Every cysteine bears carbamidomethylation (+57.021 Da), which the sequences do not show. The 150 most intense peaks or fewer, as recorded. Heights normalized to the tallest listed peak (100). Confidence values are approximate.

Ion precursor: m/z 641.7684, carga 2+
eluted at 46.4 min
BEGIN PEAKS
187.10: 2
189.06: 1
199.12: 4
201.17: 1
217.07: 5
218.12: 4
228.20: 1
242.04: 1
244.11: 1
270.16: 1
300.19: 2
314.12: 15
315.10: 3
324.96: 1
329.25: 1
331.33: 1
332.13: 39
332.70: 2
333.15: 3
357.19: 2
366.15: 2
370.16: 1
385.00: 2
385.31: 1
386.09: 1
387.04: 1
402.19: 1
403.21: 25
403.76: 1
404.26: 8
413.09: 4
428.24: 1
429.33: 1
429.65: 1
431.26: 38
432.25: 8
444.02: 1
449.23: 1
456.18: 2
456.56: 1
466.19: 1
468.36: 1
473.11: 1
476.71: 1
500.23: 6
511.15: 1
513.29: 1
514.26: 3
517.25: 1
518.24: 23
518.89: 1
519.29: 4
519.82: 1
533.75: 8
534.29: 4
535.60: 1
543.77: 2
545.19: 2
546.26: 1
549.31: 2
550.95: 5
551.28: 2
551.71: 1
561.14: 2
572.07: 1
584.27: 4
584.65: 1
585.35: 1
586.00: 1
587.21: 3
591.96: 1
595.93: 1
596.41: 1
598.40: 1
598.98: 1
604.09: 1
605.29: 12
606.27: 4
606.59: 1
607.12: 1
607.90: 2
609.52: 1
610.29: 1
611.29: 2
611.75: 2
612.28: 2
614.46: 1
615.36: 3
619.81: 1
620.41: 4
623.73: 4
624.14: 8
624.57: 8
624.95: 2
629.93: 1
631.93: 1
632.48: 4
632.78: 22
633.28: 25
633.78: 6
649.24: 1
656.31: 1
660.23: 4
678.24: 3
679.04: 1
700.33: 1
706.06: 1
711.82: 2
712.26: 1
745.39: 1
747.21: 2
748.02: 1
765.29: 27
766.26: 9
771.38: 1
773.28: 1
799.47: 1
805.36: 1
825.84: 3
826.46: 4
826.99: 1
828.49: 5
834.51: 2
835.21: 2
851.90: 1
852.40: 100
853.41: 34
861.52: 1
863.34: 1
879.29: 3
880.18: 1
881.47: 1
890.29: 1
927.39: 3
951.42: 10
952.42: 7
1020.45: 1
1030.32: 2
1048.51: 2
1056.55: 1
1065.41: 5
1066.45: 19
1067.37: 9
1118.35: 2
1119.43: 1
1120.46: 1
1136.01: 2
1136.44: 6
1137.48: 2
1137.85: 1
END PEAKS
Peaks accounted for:
- 218.12: y(2) +AK
- 404.26: y(3) +W
- 605.29: y(5) +SN
- 852.40: y(7) +SC
- 951.42: y(8) +V
- 1066.45: y(9) +D
- 533.75: y(9)^2
- 584.27: y(10)^2 +T
- 217.07: b(2) +DT
- 332.13: b(3) +D
- 431.26: b(4) +V
- 678.24: b(6) +SC
- 879.29: b(8) +SN
- 1065.41: b(9) +W
- 1136.44: b(10) +A
- 587.21: y(5)-H2O
- 199.12: b(2)-H2O
- 314.12: b(3)-H2O
- 413.09: b(4)-H2O
- 660.23: b(6)-H2O
- 403.21: a(4)
- 518.24: y(4) or b(5)
- 765.29: b(7) or y(6)
- 632.78: p-H2O^2
- 432.25: b(4) 13C
- 606.27: y(5) 13C
- 853.41: y(7) 13C
- 880.18: b(8) 13C
- 952.42: y(8) 13C
- 1067.37: y(9) 13C
- 1137.48: b(10) 13C
Interpretation: DTDVSCSNWAK (high, 99%)
Modifications: only the fixed ones | Chemical formula: C52H79N15O21S | Intensity explained: 65% | Bond coverage: 8 of 10 | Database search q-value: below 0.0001 | Source protein: ShKT domain-containing protein (AB1Y20_019790, A0AB34JVN0) | Protein positions: 65-75 | Taxon: Prymnesium parvum | Residues whose order the peaks leave open: S5-C6, S7-N8

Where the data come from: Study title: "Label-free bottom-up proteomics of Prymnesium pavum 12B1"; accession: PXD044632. Organism(s): Prymnesium parvum. The digest was prepared with trypsin. These are CID spectra acquired on Orbitrap Fusion. Fragment tolerance: 0.5 m/z.